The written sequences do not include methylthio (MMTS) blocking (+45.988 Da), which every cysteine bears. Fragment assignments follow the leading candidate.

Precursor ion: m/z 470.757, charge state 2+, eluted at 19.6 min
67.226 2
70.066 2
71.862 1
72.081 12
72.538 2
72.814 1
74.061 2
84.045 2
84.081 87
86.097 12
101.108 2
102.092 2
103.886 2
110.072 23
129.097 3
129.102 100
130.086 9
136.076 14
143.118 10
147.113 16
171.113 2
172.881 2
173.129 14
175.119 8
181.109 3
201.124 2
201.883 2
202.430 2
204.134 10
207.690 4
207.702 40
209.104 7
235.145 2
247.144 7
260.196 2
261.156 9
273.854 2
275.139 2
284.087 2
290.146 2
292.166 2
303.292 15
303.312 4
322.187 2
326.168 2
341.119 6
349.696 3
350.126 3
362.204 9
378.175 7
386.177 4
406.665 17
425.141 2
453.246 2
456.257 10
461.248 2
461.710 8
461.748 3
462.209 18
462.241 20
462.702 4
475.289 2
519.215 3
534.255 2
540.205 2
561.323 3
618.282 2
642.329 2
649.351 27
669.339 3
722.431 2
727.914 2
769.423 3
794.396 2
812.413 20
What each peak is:
y1+	147.113
y2+	204.134
y3+	261.156
y4+	362.204
y5+	475.289
y7+	649.351
y8+	812.413
b2+	292.166
y1-H2O+	129.102
y1-NH3+	130.086
b2-NH3+	275.139
a1+	101.108
prec-H2O++	461.748
prec-NH3++	462.241
Imm-T	74.061
Imm-K-NH3	84.081
Imm-L/I	86.097
Imm-Y	136.076
Possible identities:
1. KYSSLTGGK | confident
Calculated monoisotopic mass: 939.5025 Da
Explained intensity: 54%
Source protein: Pleckstrin homology-like domain family B member 2 (Phldb2, Q8K1N2)
Position in protein: 806-814
Precursor neutral mass: 939.499 Da

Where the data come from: This one is from Mus musculus. The sample: strain: TSGFP trophoblast stem cell line; material: trophoblast stem cells; genotype: Tbl1x-3xFlag overexpression; treatment: PD0325901; dose: 3 µM; extract: anti-FLAG co-immunoprecipitation of nuclear extract, on-bead digest; method: Q Exactive HF. Enzyme: trypsin. The spectra were recorded with HCD fragmentation.